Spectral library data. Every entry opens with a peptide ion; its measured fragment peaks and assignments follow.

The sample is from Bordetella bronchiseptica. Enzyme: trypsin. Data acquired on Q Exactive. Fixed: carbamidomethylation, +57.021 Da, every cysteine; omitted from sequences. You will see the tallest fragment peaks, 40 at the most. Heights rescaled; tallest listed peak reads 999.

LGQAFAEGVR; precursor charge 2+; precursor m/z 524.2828
mz:101.072, abundance:971, assignment:Imm-Q
mz:104.510, abundance:74
mz:104.517, abundance:91
mz:112.087, abundance:74, assignment:Imm-R-17
mz:120.081, abundance:626, assignment:Imm-F
mz:129.066, abundance:106
mz:129.103, abundance:649
mz:143.118, abundance:117, assignment:a2
mz:154.098, abundance:115
mz:155.082, abundance:128
mz:157.134, abundance:220
mz:158.092, abundance:161, assignment:y1-17
mz:169.061, abundance:79
mz:171.113, abundance:328, assignment:b2
mz:175.119, abundance:588, assignment:y1
mz:182.092, abundance:71
mz:185.129, abundance:103
mz:186.088, abundance:286, assignment:internal GQ
mz:188.139, abundance:231
mz:191.118, abundance:90, assignment:internal AF-28
mz:200.103, abundance:92, assignment:internal QA
mz:219.113, abundance:157, assignment:internal AF
mz:240.097, abundance:70
mz:257.125, abundance:216, assignment:internal GQA
mz:271.176, abundance:123, assignment:a3
mz:299.172, abundance:405, assignment:b3
mz:314.182, abundance:140, assignment:y3-17
mz:330.146, abundance:115
mz:331.209, abundance:565, assignment:y3
mz:418.046, abundance:71
mz:460.253, abundance:260, assignment:y4
mz:531.290, abundance:697, assignment:y5
mz:671.424, abundance:303
mz:678.357, abundance:931, assignment:y6
mz:742.454, abundance:92
mz:749.394, abundance:999, assignment:y7
mz:860.420, abundance:118, assignment:y8-17
mz:877.455, abundance:138, assignment:y8
mz:917.449, abundance:140, assignment:y9-17
mz:934.476, abundance:554, assignment:y9
Conf.: 99%

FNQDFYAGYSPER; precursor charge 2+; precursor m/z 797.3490
mz:101.071, abundance:151, assignment:Imm-Q
mz:110.071, abundance:105
mz:120.081, abundance:999, assignment:Imm-F
mz:129.102, abundance:208
mz:131.118, abundance:76
mz:136.076, abundance:296, assignment:Imm-Y
mz:155.081, abundance:70
mz:175.119, abundance:325, assignment:y1
mz:185.128, abundance:60
mz:212.102, abundance:117
mz:217.097, abundance:129
mz:226.082, abundance:77
mz:230.114, abundance:56
mz:243.108, abundance:73, assignment:internal NQ
mz:244.091, abundance:99, assignment:internal QD
mz:245.092, abundance:104, assignment:b2-17
mz:262.118, abundance:191, assignment:b2
mz:270.106, abundance:57
mz:274.121, abundance:89
mz:301.187, abundance:55
mz:332.197, abundance:55
mz:358.135, abundance:82, assignment:internal NQD
mz:373.149, abundance:77, assignment:b3-17
mz:384.187, abundance:137, assignment:y3-17
mz:401.213, abundance:137, assignment:y3
mz:471.150, abundance:87
mz:484.322, abundance:105
mz:488.176, abundance:89, assignment:b4-17
mz:488.245, abundance:182, assignment:y4
mz:505.201, abundance:66, assignment:b4
mz:651.309, abundance:63, assignment:y5
mz:708.330, abundance:378, assignment:y6
mz:779.367, abundance:407, assignment:y7
mz:928.486, abundance:84
mz:942.428, abundance:347, assignment:y8
mz:985.510, abundance:71
mz:1036.489, abundance:58
mz:1089.496, abundance:237, assignment:y9
mz:1204.522, abundance:187, assignment:y10
mz:1332.582, abundance:83, assignment:y11
Conf.: 99%

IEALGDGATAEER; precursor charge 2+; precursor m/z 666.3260
mz:102.056, abundance:82, assignment:Imm-E
mz:104.542, abundance:29
mz:110.072, abundance:61
mz:120.081, abundance:67
mz:129.103, abundance:116
mz:130.087, abundance:28
mz:136.076, abundance:44
mz:138.055, abundance:35
mz:143.118, abundance:30, assignment:internal LG-28
mz:155.082, abundance:30, assignment:internal AT-18
mz:157.134, abundance:189, assignment:internal AL-28
mz:158.093, abundance:30, assignment:y1-17
mz:171.112, abundance:30, assignment:internal LG
mz:173.092, abundance:45, assignment:internal AT
mz:175.119, abundance:219, assignment:y1
mz:183.076, abundance:34, assignment:internal EA-18
mz:185.129, abundance:97, assignment:internal AL
mz:201.088, abundance:99, assignment:internal EA
mz:215.139, abundance:537, assignment:a2
mz:243.134, abundance:999, assignment:b2
mz:244.093, abundance:29, assignment:internal DGA
mz:286.142, abundance:32, assignment:internal LGD
mz:296.162, abundance:32, assignment:b3-18
mz:304.162, abundance:192, assignment:y2
mz:314.171, abundance:543, assignment:b3
mz:357.176, abundance:32, assignment:internal ALGD
mz:371.193, abundance:29, assignment:internal EALG
mz:399.260, abundance:33
mz:433.204, abundance:35, assignment:y3
mz:504.241, abundance:84, assignment:y4
mz:605.289, abundance:124, assignment:y5
mz:676.326, abundance:65, assignment:y6
mz:733.349, abundance:519, assignment:y7
mz:848.375, abundance:150, assignment:y8
mz:876.414, abundance:30
mz:888.376, abundance:37, assignment:y9-17
mz:905.396, abundance:779, assignment:y9
mz:1018.483, abundance:244, assignment:y10
mz:1089.516, abundance:342, assignment:y11
mz:1218.562, abundance:67, assignment:y12
Conf.: 99%